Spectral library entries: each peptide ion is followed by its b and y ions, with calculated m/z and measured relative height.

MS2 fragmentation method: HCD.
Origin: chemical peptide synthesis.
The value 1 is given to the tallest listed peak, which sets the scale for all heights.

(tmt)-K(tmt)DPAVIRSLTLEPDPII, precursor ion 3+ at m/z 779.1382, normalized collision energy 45
132.102 0.020 = y1 | 245.186 0.060 = y2 | 294.218 0.030 = b1 2+ | 342.239 0.070 = y3 | 351.731 1.000 = b2 2+ | 400.258 0.010 = b3 2+ |
435.776 0.070 = b4 2+ | 485.310 0.140 = b5 2+ | 541.852 0.080 = b6 2+ | 554.318 0.010 = y5 | 587.428 0.090 = b1 | 619.903 0.040 = b7 2+ |
663.419 0.020 = b8 2+ | 702.455 0.570 = b2 | 719.961 0.020 = b9 2+ | 770.485 0.070 = b10 2+ | 827.027 0.050 = b11 2+ | 870.545 0.030 = b4 |
891.548 0.090 = b12 2+ | 940.074 0.010 = b13 2+ | 969.613 0.030 = b5 | 997.588 0.100 = b14 2+

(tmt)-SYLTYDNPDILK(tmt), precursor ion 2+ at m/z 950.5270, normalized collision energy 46
317.202 1.000 = b1 | 376.276 0.470 = y1 | 480.266 0.800 = b2 | 489.360 0.220 = y2 | 593.350 0.420 = b3 | 602.444 0.150 = y3 |
694.397 0.210 = b4 | 717.471 0.020 = y4 | 814.524 0.080 = y5 | 857.461 0.040 = b5 | 972.488 0.160 = b6 | 1086.531 0.030 = b7

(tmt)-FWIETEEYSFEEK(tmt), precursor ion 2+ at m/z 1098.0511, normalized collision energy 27
376.276 0.670 = y1 | 377.239 1.000 = b1 | 505.318 0.480 = y2 | 563.318 0.870 = b2 | 634.361 0.250 = y3 | 676.402 0.750 = b3 |
781.429 0.220 = y4 | 805.445 0.630 = b4 | 868.461 0.400 = y5 | 906.492 0.180 = b5 | 1031.525 0.320 = y6 | 1035.535 0.300 = b6 |
1160.567 0.230 = y7 | 1164.578 0.280 = b7 | 1289.610 0.130 = y8 | 1327.641 0.130 = b8 | 1390.658 0.280 = y9 | 1414.673 0.040 = b9 |
1519.700 0.190 = y10 | 1632.784 0.100 = y11 | 1690.784 0.040 = b11 | 1818.864 0.070 = y12 | 1819.826 0.110 = b12

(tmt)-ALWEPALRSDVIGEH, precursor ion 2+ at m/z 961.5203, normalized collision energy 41
156.077 0.730 = y1 | 285.119 0.030 = y2 | 301.207 1.000 = b1 | 342.141 0.240 = y3 | 414.291 0.660 = b2 | 455.225 0.130 = y4 |
554.293 0.060 = y5 | 583.848 0.020 = b8 2+ | 597.317 0.020 = y11 2+ | 600.371 0.280 = b3 | 684.877 0.230 = b10 2+ | 729.413 0.450 = b4 |
734.411 0.030 = b11 2+ | 826.466 0.040 = b5 | 897.503 0.150 = b6 | 1010.587 0.100 = b7 | 1193.627 0.130 = y11 | 1368.747 0.050 = b10 |
1508.749 0.030 = y13

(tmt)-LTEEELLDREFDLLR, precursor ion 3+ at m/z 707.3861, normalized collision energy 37
175.119 0.460 = y1 | 288.203 0.040 = y2 | 343.254 0.110 = b1 | 401.287 0.600 = y3 | 444.302 0.050 = b2 | 474.767 0.340 = y7 2+ |
516.314 0.040 = y4 | 532.280 0.020 = y8 2+ | 573.345 0.120 = b3 | 645.364 0.180 = y10 2+ | 663.382 0.090 = y5 | 664.867 0.040 = b9 2+ |
702.387 0.210 = b4 | 709.886 0.090 = y11 2+ | 729.388 0.040 = b10 2+ | 774.407 0.090 = y12 2+ | 792.425 0.110 = y6 | 802.922 0.030 = b11 2+ |
831.430 0.340 = b5 | 838.928 0.030 = y13 2+ | 860.436 1.000 = b12 2+ | 889.452 0.140 = y14 2+ | 916.978 0.190 = b13 2+ | 944.514 0.160 = b6 |
948.526 0.020 = y7 | 973.520 0.150 = b14 2+ | 1057.598 0.040 = b7 | 1172.625 0.110 = b8

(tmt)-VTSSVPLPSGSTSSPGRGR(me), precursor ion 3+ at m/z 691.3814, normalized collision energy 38
189.135 0.110 = y1 | 230.143 0.010 = y4 2+ | 246.156 0.030 = y2 | 278.669 0.060 = y5 2+ | 322.185 0.040 = y6 2+ | 329.239 0.190 = b1 |
365.701 0.040 = y7 2+ | 416.225 0.030 = y8 2+ | 430.286 0.080 = b2 | 459.741 0.020 = y9 2+ | 488.252 0.050 = y10 2+ | 517.318 0.070 = b3 |
531.768 0.020 = y11 2+ | 556.331 0.050 = y5 | 580.294 0.620 = y12 2+ | 604.350 0.510 = b4 | 636.836 0.030 = y13 2+ | 643.363 0.040 = y6 |
685.363 0.640 = y14 2+ | 703.419 1.000 = b5 | 730.395 0.040 = y7 | 734.897 0.050 = y15 2+ | 778.413 0.050 = y16 2+ | 800.472 0.060 = b6 |
821.929 0.080 = y17 2+ | 831.443 0.020 = y8 | 872.453 0.190 = y18 2+ | 913.556 0.230 = b7 | 918.475 0.030 = y9 | 942.505 0.040 = b18 2+ |
975.497 0.040 = y10 | 1062.529 0.050 = y11 | 1159.581 0.150 = y12 | 1272.666 0.020 = y13 | 1369.718 0.030 = y14

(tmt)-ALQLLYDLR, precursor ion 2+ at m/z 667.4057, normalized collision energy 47
175.119 0.500 = y1 | 288.203 1.000 = y2 | 301.207 0.360 = b1 | 403.230 0.020 = y3 | 414.291 0.270 = b2 | 542.350 0.540 = b3 |
566.293 0.010 = y4 | 655.434 0.220 = b4 | 679.377 0.010 = y5 | 768.518 0.050 = b5 | 792.461 0.020 = y6 | 920.520 0.010 = y7 |
1033.604 0.010 = y8 | 1046.608 0.010 = b7

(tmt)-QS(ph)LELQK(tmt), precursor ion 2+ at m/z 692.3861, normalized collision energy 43
358.229 1.000 = b1 | 376.276 0.920 = y1 | 504.334 0.550 = y2 | 617.418 0.410 = y3 | 746.461 0.190 = y4 | 767.354 0.040 = b4 |
859.545 0.110 = y5

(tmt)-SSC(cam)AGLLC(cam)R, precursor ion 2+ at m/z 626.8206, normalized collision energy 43
175.119 0.660 = y1 | 317.202 0.190 = b1 | 335.150 0.130 = y2 | 404.234 0.130 = b2 | 448.234 0.100 = y3 | 561.318 0.060 = y4 |
564.265 0.230 = b3 | 618.339 0.080 = y5 | 635.302 0.210 = b4 | 689.376 0.130 = y6 | 692.323 1.000 = b5 | 805.408 0.470 = b6 |
849.407 0.060 = y7 | 918.492 0.080 = b7 | 936.439 0.090 = y8 | 1078.522 0.060 = b8

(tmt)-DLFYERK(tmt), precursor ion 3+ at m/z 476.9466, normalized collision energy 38
266.692 0.389 = y2 2+ | 345.197 0.778 = b1 | 376.276 1.000 = y1 | 458.281 0.944 = b2 | 542.821 0.556 = y6 2+ | 605.350 1.000 = b3 |
768.413 0.278 = b4 | 897.456 0.167 = b5

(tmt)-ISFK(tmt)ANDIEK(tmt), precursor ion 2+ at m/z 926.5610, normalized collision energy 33
343.254 0.510 = b1 | 376.276 0.810 = y1 | 430.286 0.220 = b2 | 505.318 0.300 = y2 | 560.350 0.030 = b6 2+ | 577.355 0.100 = b3 |
617.863 0.440 = b7 2+ | 618.402 1.000 = y3 | 638.387 0.100 = y7 2+ | 674.405 0.070 = b8 2+ | 711.922 0.130 = y8 2+ | 733.429 0.130 = y4 |
738.927 0.200 = b9 2+ | 755.438 0.540 = y9 2+ | 847.472 0.260 = y5 | 918.509 0.520 = y6 | 934.613 0.300 = b4 | 1005.650 0.120 = b5 |
1119.693 0.110 = b6 | 1234.720 0.700 = b7 | 1275.767 0.110 = y7 | 1347.804 0.120 = b8 | 1422.836 0.070 = y8 | 1476.846 0.190 = b9 |
1509.868 0.270 = y9

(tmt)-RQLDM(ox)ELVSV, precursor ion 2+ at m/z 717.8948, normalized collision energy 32
118.086 0.040 = y1 | 205.118 0.370 = y2 | 304.187 0.050 = y3 | 386.271 0.040 = b1 | 445.242 0.030 = b5 2+ | 509.763 0.590 = b6 2+ |
514.330 0.010 = b2 | 566.305 1.000 = b7 2+ | 615.839 0.840 = b8 2+ | 659.355 0.300 = b9 2+ | 742.441 0.240 = b4 | 1018.519 0.070 = b6 |
1131.603 0.100 = b7 | 1230.671 0.070 = b8

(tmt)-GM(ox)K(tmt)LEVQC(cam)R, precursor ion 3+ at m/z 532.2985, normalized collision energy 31
175.119 0.688 = y1 | 287.192 0.062 = b1 | 335.150 0.062 = y2 | 396.246 0.188 = b3 2+ | 434.227 0.062 = b2 | 452.788 0.188 = b4 2+ |
463.208 0.083 = y3 | 517.309 1.000 = b5 2+ | 562.277 0.583 = y4 | 566.844 0.583 = b6 2+ | 581.334 0.375 = y7 2+ | 630.873 0.875 = b7 2+ |
691.319 0.167 = y5 | 710.888 0.417 = b8 2+ | 804.403 0.188 = y6

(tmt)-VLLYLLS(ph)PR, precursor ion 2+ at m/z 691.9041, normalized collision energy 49
175.119 0.600 = y1 | 272.172 0.800 = y2 | 329.239 0.880 = b1 | 442.323 0.990 = b2 | 555.407 1.000 = b3 | 718.470 0.480 = b4 |
831.554 0.070 = b5